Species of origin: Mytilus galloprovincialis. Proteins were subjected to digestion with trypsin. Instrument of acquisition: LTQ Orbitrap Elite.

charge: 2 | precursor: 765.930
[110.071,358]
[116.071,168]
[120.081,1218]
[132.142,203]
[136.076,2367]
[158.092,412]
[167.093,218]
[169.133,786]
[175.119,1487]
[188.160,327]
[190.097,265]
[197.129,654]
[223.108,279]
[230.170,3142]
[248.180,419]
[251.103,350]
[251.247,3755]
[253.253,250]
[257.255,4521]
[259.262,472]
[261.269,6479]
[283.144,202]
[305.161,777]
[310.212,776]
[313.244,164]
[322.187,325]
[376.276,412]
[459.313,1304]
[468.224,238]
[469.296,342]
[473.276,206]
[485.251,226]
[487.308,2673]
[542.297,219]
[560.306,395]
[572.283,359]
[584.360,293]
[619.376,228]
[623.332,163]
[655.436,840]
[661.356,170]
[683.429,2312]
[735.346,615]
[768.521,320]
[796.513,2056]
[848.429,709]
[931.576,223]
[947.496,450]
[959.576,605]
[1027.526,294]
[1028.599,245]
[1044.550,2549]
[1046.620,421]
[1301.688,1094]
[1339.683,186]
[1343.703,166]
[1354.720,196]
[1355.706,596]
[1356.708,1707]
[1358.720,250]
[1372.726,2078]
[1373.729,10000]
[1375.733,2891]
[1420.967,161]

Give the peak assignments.
immonium F = 120.081; immonium Y = 136.076; y_1-NH3 = 158.092; y_1 = 175.119; cleaved tag = 230.170; y_2-NH3 = 305.161; internal PVL = 310.212; y_2 = 322.187; a_2 = 459.313; y_3-NH3 = 468.224; b_2-H2O = 469.296; internal PVLY = 473.276; y_3 = 485.251; b_2 = 487.308; internal PVLYS = 560.306; y_4 = 572.283; b_3 = 584.360; a_4 = 655.436; b_4 = 683.429; y_5 = 735.346; a_5 = 768.521; b_5 = 796.513; y_6 = 848.429; a_6 = 931.576; y_7 = 947.496; b_6 = 959.576; y_8-NH3 = 1027.526; b_7-H2O = 1028.599; y_8 = 1044.550

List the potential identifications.
1. [Acetyl]-SK[TMT6plex]PVLYSYFR (99%)

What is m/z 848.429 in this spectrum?
The peak at m/z 848.429 belongs to y_6, i.e. the last 6 residues (LYSYFR), charge 1+.